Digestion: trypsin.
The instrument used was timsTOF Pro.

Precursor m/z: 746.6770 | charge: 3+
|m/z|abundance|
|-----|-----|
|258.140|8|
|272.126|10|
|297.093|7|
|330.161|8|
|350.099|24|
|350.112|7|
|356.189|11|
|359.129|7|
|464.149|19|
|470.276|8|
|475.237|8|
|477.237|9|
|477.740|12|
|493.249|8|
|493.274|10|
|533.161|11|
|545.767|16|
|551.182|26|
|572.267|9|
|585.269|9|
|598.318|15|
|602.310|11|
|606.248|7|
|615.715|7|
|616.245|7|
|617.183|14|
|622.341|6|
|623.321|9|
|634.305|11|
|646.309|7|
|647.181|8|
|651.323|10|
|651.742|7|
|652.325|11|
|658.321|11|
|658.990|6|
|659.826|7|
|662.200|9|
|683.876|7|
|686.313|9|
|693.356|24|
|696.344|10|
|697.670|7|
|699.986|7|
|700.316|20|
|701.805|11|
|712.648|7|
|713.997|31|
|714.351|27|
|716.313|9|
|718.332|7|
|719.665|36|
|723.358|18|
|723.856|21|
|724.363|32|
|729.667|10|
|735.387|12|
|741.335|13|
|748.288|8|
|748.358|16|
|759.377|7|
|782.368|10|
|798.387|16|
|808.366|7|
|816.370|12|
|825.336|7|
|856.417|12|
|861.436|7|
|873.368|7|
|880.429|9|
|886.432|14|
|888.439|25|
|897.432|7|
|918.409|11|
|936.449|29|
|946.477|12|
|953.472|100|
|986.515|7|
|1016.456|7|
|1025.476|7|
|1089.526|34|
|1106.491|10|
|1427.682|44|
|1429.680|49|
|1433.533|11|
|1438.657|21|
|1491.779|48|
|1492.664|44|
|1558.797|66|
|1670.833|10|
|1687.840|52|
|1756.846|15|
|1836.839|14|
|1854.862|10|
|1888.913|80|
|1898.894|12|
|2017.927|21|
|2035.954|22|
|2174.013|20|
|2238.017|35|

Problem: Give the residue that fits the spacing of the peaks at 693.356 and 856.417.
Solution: Measured gap 163.061 versus residue mass 163.063: a match to tyrosine (Y).

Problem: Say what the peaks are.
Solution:
  493.274 y4+
  693.356 y6+ +AE
  856.417 y7+ +Y
  953.472 y8+ +P
  477.237 y8++
  545.767 y9++ +H
  602.310 y10++ +I
  723.358 y12++ +QN
  1558.797 y13+ +I
  1687.840 y14+ +E
  1888.913 y16+ +NS
  2035.954 y17+ +M[+15.9949]
  350.099 b3+ +SDM[+15.9949]
  464.149 b4+ +N
  551.182 b5+ +S
  873.368 b15++
  258.140 y2-NH3+
  936.449 y8-NH3+
  1427.682 y12-H2O+
  714.351 y12-H2O++
  1670.833 y14-NH3+
  1756.846 y15-H2O+
  2017.927 y17-H2O+
  533.161 b5-H2O+
  662.200 b6-H2O+
  2238.017 parent+
  272.126 int AEA
  356.189 int IQN
  493.249 int QNIH
  723.856 y12++ iso1
  724.363 y12++ iso2

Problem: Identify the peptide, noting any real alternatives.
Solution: SDM[+15.9949]NSEIQNIHPYAEAFQK
P(correct): 99%
Also possible: -

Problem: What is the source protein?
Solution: Vitellogenin domain-containing protein (LOC110529382, A0A8C7PBK7, Oncorhynchus mykiss), residues 1145 to 1163.

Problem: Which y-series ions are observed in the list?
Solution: y4, y6, y7, y8, y9, y10, y12, y13, y14, y16 and y17.

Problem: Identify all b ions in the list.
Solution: b3, b4, b5 and b15.

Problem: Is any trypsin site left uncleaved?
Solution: The peptide contains none.